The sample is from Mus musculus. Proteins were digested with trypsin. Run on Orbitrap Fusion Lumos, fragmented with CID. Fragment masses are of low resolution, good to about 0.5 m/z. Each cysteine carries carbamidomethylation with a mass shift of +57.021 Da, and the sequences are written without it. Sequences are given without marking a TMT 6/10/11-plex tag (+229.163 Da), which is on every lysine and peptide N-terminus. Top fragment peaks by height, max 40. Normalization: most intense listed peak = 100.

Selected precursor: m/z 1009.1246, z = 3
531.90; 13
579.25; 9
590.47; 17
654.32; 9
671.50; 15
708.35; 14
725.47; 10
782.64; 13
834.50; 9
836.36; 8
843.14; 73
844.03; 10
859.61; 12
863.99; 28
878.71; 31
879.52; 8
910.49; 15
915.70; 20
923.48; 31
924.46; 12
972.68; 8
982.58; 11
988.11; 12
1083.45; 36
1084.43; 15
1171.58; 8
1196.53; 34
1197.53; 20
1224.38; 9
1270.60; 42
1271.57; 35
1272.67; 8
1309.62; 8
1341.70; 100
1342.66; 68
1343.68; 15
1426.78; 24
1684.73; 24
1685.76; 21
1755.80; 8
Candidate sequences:
  YFNAGQTCVAPDYILCSQEM(+15.99)QER (99%)
Calculated monoisotopic mass: 3024.3619 Da
Explained intensity: 78%
Bond coverage: 13 of 22
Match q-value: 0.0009
Order not fixed by the main ion series: Y1-N3, G5-Q6, T7-C8, P11-Y13, M20-R23
What each peak is:
579.25,y4
708.35,y5
836.36,y6
923.48,y7
1083.45,y8
1196.53,y9
1309.62,y10
1684.73,y13
843.14,y13^2
1755.80,y14
878.71,y14^2
654.32,b3
725.47,b4
910.49,b6
1171.58,b8
1270.60,b9
1341.70,b10
671.50,b10^2
915.70,b14^2
1224.38,b19^2
924.46,y7 iso1
1084.43,y8 iso1
1197.53,y9 iso1
1271.57,b9 iso1
1342.66,b10 iso1
1685.76,y13 iso1